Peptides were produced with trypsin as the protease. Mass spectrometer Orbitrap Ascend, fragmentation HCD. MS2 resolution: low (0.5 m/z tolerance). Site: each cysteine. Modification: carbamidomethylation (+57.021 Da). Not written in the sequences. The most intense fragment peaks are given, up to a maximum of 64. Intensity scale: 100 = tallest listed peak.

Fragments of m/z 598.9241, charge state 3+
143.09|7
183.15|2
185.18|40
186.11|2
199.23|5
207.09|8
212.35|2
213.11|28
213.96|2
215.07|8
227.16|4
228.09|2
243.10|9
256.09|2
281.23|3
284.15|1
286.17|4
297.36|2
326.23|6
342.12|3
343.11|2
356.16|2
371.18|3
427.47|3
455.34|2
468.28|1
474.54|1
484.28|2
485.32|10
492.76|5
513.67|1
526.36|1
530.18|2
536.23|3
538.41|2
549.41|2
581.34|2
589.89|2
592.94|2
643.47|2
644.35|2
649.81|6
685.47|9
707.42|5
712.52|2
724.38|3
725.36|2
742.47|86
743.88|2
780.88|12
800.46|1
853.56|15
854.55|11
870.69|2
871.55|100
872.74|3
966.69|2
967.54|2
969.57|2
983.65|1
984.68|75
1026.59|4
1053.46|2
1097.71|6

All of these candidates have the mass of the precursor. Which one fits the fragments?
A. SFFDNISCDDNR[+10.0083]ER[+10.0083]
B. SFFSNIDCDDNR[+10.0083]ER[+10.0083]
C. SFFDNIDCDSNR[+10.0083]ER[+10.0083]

Choice A, SFFDNISCDDNR[+10.0083]ER[+10.0083]. Ion matches (b and y): 11 for A, 7 for B and 9 for C.

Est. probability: 95%
Ion assignments: 185.18 (y1) | 207.09 (a2) | 492.76 (y7++) | 536.23 (y8++) | 724.38 (b6) | 780.88 (y12++) | 984.68 (y7) | 1053.46 (y8-H2O)